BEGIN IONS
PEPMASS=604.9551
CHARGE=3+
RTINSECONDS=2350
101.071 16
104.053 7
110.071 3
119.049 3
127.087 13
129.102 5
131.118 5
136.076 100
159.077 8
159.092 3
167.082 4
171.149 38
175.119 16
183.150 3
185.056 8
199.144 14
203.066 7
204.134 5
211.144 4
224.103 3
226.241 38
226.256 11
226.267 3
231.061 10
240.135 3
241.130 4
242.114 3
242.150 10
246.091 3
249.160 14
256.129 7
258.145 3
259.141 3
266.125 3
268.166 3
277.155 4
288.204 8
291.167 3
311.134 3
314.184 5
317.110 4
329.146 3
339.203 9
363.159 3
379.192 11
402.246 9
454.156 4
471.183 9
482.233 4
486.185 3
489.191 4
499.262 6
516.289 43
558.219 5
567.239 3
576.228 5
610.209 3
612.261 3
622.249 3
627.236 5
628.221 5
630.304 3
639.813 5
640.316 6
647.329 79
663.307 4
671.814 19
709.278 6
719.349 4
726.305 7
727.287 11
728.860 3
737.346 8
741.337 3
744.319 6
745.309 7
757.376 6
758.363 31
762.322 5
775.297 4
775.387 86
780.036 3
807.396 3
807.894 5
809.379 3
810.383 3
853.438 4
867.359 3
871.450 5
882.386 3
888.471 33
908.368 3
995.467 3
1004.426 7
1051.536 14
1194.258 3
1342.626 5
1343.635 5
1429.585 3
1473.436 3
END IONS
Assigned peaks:
- 175.119: y1 +R
- 288.204: y2 +L
- 402.246: y3 +N
- 516.289: y4 +N
- 647.329: y5 +M
- 775.387: y6 +Q
- 888.471: y7 +L
- 1051.536: y8 +Y
- 231.061: b2 +DD
- 489.191: b4 +SK[Carbamyl]
- 576.228: b5 +S
- 762.322: b7 +SV
- 499.262: y4-NH3
- 630.304: y5-NH3
- 758.363: y6-NH3
- 871.450: y7-NH3
- 471.183: b4-H2O
- 558.219: b5-H2O
- 744.319: b7-H2O
- 908.368: b8-NH3
- 203.066: a2
- 241.130: SK[Carbamyl]-H2O internal
- 242.150: LQ internal
- 246.091: MN internal
- 249.160: YL-CO internal
- 259.141: SK[Carbamyl] internal
- 277.155: YL internal
- 101.071: immonium Q
- 104.053: immonium M
- 136.076: immonium Y
Shortlist:
1) DDSK[Carbamyl]SSVYLQMNNLR [0.90]
Modified residues: carbamylation on K4
Precursor mass error: -2.1 ppm
Matched intensity: 57%
Cleavages seen: 11 of 14
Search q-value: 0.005
Precursor neutral mass: 1811.843 Da
Order not shown by the fragments: S3-K4, S6-V7

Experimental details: The biological material was derived from Homo sapiens. Enzyme used for proteolysis: trypsin. Data were collected with HCD fragmentation on Orbitrap Exploris 480.